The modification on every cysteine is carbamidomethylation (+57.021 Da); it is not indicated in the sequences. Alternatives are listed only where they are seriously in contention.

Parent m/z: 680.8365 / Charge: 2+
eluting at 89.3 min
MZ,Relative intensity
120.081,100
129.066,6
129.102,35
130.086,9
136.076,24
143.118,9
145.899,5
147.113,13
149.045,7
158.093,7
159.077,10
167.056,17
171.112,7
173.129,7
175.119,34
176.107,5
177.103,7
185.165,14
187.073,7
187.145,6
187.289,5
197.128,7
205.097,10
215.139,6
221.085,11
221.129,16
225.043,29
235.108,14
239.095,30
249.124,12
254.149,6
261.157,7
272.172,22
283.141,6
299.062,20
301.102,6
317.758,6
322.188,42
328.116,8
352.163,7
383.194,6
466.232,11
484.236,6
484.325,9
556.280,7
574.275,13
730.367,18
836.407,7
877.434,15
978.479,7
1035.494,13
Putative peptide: [Gln->pyro-Glu]-QTIGTFGVHDFR
Assignment confidence: almost certain
Alternative assignments: nothing close
Mods: cyclisation to pyroglutamate on the N-terminus
Theoretical neutral mass: 1359.6571 Da
Cleavages seen: 7 of 11
Measured neutral mass: 1359.658 Da
Order not fixed by the main ion series: Q1-I3, G7-V8, H9-D10
Peak assignments: y1 at 175.119 | y2 at 322.188 | y4 at 574.275 | y6 at 730.367 | y7 at 877.434 | y8 at 978.479 | y9 at 1035.494 | b4 at 383.194 | b5 at 484.236 | y1-NH3 at 158.093 | b5-H2O at 466.232 | internal VHD at 352.163 | imm F at 120.081

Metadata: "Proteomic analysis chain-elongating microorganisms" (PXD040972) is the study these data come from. The sample: organism: Clostridium kluyveri-dominated enrichment culture; material: cell pellet; medium: mineral medium. Proteolysis: trypsin. Measured on Q Exactive (HCD).